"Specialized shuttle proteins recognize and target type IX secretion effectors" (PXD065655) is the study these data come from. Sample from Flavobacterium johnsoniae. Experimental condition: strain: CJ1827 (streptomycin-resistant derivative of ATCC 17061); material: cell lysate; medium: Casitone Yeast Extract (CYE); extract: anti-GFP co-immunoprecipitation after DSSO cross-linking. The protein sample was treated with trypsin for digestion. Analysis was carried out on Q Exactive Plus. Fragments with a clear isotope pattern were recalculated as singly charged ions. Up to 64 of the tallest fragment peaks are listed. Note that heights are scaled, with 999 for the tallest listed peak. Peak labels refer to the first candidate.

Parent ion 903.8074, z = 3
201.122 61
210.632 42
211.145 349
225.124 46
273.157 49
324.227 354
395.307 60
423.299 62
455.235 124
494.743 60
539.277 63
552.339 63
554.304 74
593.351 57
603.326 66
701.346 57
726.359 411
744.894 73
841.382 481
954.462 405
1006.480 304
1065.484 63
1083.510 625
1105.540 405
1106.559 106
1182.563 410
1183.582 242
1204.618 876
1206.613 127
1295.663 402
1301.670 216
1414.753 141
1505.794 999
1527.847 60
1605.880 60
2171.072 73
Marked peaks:
211.145 internal PI
273.157 b3
324.227 internal PIL
423.299 internal VPIL
455.235 y4
494.743 b9-H2O++
552.339 internal PILVE
554.304 y5
701.346 b6
726.359 y7
744.894 y14-NH3++
841.382 y8
954.462 y9
1006.480 b9
1065.484 y10-H2O
1083.510 y10
1105.540 b10
1182.563 y11
1204.618 b11
1295.663 y12
1301.670 b12
1414.753 b13
1505.794 y14
1527.847 b14
Best candidate: SKGEE[Carbamidomethyl]LFTGVVPILVELDGDVNGHK
ID confidence: speculative
Next best: SKGE[Carbamidomethyl]ELFTGVVPILVELDGDVNGHK - speculative; SK[Carbamidomethyl]GEELFTGVVPILVELDGDVNGHK - speculative; [Carbamidomethyl]-SKGEELFTGVVPILVELDGDVNGHK - speculative
Same sequence; the site is what is uncertain.